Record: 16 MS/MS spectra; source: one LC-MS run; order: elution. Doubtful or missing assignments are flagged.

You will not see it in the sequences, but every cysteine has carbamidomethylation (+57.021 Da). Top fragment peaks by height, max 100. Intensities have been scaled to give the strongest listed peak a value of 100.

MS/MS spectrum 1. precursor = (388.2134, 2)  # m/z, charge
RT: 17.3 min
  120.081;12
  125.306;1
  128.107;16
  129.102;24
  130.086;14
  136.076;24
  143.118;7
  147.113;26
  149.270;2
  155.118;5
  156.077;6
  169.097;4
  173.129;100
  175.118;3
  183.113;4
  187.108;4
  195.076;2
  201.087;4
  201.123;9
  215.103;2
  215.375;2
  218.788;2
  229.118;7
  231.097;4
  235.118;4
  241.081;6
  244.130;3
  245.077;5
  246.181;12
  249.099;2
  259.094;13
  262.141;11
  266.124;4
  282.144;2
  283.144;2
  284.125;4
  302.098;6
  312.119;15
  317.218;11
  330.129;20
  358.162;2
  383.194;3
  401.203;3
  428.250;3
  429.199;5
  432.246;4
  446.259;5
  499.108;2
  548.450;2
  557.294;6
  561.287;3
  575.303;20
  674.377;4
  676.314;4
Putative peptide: TVEEAVK
Match confidence: probable
Competing matches: n/a
Peak annotations:
129.102	y1-18
130.086	y1-17
147.113	y1
173.129	a2
183.113	b2-18
201.087	internal-EA
201.123	b2
229.118	internal-VE
231.097	internal-EE-28
241.081	internal-EE-18
246.181	y2
259.094	internal-EE
312.119	internal-EEA-18
317.218	y3
330.129	internal-EEA
358.162	internal-VEE
428.250	y4-18
429.199	internal-VEEA
446.259	y4
557.294	y5-18
575.303	y5
674.377	y6

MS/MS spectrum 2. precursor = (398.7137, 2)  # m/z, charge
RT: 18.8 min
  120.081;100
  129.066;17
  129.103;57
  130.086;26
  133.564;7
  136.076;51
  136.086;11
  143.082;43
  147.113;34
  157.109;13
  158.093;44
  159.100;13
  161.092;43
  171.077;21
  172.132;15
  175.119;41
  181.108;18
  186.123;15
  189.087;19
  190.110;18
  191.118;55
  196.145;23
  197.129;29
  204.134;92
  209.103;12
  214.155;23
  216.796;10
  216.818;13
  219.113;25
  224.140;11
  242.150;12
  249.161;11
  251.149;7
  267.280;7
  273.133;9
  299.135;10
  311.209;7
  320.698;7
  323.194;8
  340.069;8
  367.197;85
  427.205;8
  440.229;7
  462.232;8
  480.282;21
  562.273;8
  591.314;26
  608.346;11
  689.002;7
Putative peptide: STQIYGK
Match confidence: probable
Competing matches: n/a
Peak annotations:
129.103	y1-18
130.086	y1-17
136.076	imm(Y)
147.113	y1
161.092	a2
171.077	b2-18
186.123	y2-18
189.087	b2
204.134	y2
299.135	b3-18
367.197	y3
462.232	internal-QIYG
480.282	y4
591.314	y5-17
608.346	y5

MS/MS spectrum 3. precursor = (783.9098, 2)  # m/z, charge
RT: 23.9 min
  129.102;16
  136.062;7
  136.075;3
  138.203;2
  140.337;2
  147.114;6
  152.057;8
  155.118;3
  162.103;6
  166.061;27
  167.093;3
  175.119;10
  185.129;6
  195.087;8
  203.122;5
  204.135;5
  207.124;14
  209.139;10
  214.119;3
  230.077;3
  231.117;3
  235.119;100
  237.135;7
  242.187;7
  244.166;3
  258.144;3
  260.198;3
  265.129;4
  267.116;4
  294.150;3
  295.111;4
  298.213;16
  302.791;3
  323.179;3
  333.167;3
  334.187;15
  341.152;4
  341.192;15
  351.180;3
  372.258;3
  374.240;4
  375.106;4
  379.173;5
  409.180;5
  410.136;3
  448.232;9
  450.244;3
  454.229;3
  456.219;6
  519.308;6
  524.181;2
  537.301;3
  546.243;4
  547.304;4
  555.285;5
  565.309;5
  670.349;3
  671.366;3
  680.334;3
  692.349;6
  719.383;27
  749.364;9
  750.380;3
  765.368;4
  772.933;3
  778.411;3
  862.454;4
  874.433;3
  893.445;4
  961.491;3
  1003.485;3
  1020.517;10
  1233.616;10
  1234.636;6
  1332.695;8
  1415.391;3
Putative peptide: unknown

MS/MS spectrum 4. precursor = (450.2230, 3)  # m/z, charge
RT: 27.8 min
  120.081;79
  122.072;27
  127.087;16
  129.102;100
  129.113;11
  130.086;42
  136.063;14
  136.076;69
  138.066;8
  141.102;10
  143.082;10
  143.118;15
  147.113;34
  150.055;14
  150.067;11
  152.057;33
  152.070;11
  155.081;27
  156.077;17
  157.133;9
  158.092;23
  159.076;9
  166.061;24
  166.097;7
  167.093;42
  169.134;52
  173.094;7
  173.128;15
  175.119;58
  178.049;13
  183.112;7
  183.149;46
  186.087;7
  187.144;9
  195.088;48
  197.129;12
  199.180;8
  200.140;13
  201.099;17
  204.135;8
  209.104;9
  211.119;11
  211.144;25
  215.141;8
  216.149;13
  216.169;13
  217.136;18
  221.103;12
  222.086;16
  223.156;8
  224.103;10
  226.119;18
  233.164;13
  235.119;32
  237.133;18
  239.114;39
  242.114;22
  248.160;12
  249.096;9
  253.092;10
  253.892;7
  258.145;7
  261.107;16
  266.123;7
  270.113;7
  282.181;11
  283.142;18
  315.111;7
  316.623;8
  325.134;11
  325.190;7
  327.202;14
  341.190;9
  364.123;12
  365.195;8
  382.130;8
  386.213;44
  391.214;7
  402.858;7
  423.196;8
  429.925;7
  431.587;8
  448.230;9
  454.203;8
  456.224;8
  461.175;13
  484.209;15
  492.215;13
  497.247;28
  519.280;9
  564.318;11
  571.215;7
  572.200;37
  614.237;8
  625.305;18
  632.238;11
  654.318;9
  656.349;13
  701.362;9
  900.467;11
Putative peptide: no confident match

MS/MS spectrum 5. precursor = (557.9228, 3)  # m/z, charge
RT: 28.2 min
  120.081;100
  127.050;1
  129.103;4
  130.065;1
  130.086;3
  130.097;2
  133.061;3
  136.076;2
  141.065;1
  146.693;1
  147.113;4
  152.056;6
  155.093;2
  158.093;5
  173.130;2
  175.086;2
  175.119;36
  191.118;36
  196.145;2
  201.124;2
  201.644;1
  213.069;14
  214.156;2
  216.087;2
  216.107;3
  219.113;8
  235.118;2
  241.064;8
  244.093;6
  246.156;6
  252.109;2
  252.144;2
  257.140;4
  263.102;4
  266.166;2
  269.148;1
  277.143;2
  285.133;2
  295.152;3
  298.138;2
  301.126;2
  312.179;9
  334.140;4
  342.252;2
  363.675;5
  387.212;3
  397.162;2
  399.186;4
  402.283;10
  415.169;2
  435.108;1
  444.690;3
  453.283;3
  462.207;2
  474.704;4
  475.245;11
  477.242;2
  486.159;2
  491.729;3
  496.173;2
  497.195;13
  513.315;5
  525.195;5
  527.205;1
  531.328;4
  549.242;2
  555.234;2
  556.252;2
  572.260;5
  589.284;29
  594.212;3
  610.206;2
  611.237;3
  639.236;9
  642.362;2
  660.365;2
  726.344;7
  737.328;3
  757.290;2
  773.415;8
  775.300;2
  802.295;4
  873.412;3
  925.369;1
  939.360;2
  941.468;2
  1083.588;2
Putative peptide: no peptide assigned

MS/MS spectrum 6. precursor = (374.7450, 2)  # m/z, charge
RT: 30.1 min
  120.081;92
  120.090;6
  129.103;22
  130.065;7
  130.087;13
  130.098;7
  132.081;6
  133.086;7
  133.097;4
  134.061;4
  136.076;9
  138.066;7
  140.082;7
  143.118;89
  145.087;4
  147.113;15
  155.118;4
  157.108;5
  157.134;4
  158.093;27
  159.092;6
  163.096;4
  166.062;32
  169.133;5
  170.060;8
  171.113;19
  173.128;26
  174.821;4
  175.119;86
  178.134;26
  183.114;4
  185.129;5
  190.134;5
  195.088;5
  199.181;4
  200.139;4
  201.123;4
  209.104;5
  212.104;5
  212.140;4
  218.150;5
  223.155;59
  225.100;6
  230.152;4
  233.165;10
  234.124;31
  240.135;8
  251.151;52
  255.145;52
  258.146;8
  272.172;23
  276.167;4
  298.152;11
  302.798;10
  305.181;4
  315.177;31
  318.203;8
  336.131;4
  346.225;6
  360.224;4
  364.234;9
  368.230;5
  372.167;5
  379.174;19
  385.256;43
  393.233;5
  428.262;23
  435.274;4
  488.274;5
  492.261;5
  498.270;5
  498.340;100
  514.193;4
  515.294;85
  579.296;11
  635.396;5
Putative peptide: no reliable match

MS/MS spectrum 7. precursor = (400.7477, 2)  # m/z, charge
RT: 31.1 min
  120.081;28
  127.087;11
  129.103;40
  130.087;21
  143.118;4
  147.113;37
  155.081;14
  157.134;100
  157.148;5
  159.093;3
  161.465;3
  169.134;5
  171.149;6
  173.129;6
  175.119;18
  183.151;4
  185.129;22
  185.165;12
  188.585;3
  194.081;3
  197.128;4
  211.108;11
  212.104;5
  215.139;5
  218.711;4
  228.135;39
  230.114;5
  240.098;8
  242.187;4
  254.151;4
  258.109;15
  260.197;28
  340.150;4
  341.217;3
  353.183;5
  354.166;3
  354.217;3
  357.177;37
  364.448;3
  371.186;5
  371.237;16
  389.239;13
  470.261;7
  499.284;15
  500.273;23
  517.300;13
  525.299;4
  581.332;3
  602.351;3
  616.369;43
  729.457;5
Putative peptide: ALVQELK
Match confidence: probable
Competing matches: n/a
Peak annotations:
129.103	y1-18
130.087	y1-17
147.113	y1
157.134	a2
185.129	b2
228.135	internal-VQ
230.114	internal-QE-28
240.098	internal-QE-18
242.187	y2-18
258.109	internal-QE
260.197	y2
341.217	internal-LVQ
357.177	internal-VQE
389.239	y3
470.261	internal-LVQE
499.284	y4-18
500.273	y4-17
517.300	y4
616.369	y5
729.457	y6

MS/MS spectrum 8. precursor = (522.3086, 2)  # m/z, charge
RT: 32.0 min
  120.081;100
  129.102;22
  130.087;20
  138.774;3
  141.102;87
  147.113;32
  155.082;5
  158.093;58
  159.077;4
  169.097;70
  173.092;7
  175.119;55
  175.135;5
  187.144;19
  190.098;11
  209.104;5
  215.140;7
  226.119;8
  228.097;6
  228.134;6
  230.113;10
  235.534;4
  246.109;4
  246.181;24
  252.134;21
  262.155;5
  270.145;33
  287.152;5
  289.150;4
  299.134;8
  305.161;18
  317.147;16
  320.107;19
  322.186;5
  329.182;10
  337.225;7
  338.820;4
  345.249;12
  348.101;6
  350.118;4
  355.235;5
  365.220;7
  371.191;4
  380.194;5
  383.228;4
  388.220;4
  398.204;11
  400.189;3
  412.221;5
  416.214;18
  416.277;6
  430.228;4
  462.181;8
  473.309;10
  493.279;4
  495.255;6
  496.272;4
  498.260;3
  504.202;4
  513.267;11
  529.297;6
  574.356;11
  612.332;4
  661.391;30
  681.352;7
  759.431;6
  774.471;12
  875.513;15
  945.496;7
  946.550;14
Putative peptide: no confident match

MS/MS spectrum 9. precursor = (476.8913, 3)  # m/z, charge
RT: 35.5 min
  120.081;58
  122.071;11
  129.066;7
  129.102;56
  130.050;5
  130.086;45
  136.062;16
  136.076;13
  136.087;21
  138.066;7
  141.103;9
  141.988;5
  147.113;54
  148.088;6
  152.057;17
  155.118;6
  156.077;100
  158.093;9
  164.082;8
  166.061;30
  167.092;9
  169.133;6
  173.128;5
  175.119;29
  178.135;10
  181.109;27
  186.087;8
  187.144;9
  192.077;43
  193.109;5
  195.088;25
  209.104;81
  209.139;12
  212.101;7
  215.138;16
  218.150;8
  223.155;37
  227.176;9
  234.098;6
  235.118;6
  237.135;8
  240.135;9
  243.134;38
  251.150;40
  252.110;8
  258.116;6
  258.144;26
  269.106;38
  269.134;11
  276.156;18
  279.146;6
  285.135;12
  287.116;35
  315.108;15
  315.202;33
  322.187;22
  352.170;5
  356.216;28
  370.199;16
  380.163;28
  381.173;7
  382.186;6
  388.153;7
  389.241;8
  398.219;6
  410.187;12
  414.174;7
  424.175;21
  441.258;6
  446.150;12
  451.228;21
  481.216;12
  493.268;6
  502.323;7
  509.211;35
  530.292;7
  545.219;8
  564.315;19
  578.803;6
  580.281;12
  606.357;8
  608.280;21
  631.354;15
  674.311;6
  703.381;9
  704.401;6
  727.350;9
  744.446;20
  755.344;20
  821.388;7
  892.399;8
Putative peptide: no reliable match

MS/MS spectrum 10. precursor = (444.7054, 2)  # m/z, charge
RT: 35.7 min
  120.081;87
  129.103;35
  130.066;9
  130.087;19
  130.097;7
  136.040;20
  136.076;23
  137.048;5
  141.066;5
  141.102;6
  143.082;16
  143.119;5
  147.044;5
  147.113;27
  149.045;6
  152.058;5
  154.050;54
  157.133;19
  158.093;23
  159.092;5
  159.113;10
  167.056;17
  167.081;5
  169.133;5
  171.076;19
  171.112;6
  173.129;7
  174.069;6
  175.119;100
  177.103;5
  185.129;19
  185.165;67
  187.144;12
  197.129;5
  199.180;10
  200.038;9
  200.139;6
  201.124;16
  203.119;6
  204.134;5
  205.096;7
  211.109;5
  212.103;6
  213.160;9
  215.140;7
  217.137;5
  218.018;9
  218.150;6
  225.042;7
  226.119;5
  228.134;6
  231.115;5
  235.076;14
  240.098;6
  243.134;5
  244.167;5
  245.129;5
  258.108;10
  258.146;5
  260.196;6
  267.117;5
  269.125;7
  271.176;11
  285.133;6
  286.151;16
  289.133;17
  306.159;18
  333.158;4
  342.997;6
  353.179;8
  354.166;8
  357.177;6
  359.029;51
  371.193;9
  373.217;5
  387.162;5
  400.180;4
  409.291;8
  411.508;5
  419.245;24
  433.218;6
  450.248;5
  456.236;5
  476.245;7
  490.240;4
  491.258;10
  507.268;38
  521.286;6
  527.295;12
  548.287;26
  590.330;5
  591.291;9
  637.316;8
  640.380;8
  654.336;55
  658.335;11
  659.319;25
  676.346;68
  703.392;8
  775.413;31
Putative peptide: unidentified

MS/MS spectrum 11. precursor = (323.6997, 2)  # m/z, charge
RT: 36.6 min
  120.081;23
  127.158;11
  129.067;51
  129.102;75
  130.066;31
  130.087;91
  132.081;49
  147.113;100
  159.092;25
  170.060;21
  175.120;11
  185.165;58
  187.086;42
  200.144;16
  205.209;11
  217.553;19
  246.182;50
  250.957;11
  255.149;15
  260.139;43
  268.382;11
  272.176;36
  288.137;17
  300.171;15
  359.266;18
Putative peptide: no peptide assigned

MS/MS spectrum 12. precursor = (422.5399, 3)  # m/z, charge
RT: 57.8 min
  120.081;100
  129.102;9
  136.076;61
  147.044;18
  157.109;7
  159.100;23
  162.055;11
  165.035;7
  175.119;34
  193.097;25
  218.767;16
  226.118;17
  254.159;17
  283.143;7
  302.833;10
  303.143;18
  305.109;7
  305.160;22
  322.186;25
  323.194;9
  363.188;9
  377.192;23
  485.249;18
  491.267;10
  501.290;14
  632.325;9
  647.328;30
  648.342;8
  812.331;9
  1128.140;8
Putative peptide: unknown

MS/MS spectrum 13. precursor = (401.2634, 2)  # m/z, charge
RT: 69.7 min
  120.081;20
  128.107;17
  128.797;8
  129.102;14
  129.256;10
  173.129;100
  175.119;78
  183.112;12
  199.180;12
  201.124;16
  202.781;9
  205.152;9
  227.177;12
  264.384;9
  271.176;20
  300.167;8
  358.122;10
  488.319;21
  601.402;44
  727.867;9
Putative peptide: SLINKVK
Match confidence: uncertain
Competing matches: n/a
Peak annotations:
129.102	y1-18
173.129	a2
183.112	b2-18
199.180	internal-LI-28
201.124	b2
227.177	internal-LI
488.319	y4
601.402	y5

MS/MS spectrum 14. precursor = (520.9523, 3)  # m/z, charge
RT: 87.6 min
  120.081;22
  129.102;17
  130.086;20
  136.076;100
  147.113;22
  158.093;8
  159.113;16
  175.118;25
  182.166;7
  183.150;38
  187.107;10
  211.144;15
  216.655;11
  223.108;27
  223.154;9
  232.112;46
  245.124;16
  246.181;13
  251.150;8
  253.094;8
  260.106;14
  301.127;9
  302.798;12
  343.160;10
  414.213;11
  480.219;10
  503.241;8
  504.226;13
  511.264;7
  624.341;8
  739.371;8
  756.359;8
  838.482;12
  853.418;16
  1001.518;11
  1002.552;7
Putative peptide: no reliable match

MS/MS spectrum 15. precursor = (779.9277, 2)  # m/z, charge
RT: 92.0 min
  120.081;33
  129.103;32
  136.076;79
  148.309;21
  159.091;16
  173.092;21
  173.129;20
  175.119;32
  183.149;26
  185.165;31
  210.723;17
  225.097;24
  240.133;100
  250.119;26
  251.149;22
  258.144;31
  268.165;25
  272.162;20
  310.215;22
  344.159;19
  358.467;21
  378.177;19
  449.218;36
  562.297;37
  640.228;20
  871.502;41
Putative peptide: none found

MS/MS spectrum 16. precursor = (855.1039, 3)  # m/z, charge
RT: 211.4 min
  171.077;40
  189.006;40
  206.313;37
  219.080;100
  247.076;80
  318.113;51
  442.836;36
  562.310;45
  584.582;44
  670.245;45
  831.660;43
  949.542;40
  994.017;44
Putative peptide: unidentified

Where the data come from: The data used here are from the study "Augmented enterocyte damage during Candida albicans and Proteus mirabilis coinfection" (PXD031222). The study's record names Candida albicans and Proteus mirabilis HI4320. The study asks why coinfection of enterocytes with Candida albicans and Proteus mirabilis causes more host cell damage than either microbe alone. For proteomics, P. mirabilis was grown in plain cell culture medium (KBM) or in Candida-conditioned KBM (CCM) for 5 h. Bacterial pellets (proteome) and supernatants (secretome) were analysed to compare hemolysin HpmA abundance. The sample: strain: HI4320; medium: KBM cell culture medium; treatment: none (unconditioned medium); time: 5 h. The digesting enzyme was trypsin. Measurements were performed with Q Exactive HF as the instrument.